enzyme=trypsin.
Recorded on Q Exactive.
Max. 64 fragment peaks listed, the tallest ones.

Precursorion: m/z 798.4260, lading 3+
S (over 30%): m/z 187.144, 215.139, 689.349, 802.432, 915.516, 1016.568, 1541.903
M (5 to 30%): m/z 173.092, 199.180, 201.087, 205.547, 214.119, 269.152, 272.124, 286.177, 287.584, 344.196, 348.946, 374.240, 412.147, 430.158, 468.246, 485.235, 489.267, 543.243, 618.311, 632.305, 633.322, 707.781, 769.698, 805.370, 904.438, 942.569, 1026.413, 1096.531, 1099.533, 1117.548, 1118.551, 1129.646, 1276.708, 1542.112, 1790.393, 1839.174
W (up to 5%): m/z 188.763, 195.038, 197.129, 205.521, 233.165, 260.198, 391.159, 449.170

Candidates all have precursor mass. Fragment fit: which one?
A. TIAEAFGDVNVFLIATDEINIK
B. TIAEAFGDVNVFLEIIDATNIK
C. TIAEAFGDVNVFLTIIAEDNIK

Chosen: C (TIAEAFGDVNVFLTIIAEDNIK). Totals of matched b and y ions: 11 for A, 11 for B and 16 for C.

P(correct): 99%
Assignments: 173.092 internal AE-CO | 187.144 a2 | 197.129 b2-H2O | 201.087 internal AE | 214.119 internal VN | 215.139 b2 | 260.198 y2 | 272.124 internal AEA | 286.177 b3 | 374.240 y3 | 391.159 internal AFGD | 430.158 internal AEDN | 468.246 b5-H2O | 489.267 y4 | 618.311 y5 | 633.322 b6 | 689.349 y6 | 802.432 y7 | 805.370 b8 | 904.438 b9 | 915.516 y8 | 1016.568 y9 | 1099.533 b11-H2O | 1117.548 b11 | 1118.551 b11 13C | 1129.646 y10 | 1276.708 y11